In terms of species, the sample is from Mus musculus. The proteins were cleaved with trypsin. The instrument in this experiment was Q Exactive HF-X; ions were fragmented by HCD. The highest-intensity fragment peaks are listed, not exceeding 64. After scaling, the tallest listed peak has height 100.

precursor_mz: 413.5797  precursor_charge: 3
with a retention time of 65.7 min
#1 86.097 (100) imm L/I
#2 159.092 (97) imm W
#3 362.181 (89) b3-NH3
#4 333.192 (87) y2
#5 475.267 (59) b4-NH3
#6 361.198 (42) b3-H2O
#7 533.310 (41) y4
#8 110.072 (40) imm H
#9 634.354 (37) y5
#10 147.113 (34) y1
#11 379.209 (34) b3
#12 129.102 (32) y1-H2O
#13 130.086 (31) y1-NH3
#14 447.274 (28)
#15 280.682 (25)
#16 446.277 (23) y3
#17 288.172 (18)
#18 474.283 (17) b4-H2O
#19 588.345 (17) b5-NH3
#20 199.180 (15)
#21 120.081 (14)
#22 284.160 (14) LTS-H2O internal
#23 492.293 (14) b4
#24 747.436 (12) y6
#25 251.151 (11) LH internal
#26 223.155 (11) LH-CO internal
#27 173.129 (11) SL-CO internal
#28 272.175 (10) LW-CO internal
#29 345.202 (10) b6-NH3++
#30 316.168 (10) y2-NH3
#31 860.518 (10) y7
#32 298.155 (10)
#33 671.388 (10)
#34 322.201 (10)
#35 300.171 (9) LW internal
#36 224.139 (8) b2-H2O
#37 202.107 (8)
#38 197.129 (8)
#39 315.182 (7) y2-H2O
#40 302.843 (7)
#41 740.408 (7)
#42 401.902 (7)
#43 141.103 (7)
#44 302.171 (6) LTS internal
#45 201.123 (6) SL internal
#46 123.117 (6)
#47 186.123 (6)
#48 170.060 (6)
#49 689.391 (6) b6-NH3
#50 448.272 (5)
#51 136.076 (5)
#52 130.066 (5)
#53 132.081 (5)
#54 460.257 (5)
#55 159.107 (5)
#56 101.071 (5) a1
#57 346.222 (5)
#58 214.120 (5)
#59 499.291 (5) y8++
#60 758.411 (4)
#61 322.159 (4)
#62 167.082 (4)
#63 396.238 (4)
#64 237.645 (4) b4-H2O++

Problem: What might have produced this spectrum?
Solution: QLHLLTSLWK
Confidence: 99%

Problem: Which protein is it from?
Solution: 3'-5' exoribonuclease HELZ2 (Helz2, E9QAM5), residues 1826 to 1835 (other genes whose proteins hold it: 1).

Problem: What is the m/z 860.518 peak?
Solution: The signal at m/z 860.518 is annotated y7: the last 7 residues (LLTSLWK), charge 1+.